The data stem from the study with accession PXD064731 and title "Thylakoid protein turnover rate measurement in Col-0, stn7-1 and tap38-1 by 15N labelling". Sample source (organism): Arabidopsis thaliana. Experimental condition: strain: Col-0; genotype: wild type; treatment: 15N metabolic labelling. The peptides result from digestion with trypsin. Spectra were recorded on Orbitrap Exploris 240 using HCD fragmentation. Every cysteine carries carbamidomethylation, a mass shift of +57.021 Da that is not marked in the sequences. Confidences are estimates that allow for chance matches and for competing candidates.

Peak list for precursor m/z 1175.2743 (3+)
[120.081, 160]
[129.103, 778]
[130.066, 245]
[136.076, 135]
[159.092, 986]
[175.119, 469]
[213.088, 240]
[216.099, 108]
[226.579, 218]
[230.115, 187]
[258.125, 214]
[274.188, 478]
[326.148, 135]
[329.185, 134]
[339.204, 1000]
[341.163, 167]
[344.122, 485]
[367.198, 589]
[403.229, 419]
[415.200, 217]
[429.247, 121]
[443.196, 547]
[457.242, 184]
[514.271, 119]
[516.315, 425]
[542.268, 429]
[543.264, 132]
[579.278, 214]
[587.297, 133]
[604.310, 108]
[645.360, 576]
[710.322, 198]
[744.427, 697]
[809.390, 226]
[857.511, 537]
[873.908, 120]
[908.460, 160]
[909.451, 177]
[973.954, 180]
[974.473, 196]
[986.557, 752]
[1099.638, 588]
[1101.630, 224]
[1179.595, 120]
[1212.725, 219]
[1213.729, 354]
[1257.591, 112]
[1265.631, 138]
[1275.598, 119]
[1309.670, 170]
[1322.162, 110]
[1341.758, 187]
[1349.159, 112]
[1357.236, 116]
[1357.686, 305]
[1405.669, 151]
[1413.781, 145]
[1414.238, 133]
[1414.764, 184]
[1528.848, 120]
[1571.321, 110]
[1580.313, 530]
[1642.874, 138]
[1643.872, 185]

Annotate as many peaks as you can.
175.119: y1
274.188: y2
403.229: y3
516.315: y4
645.360: y5
744.427: y6
857.511: y7
986.557: y8
1099.638: y9
1212.725: y10
1341.758: y11
1642.874: y14
367.198: b4
579.278: b6
710.322: b7
809.390: b8
908.460: b9
1265.631: b12-NH3
339.204: a4
443.196: int(VPDM)
542.268: int(PDMVV)
120.081: imm. F
1643.872: y14 M+1

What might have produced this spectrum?
#1 (pyro)-QVGVPDMVVFLNKEDQVDDAELLELVELEVR | near certain, 99%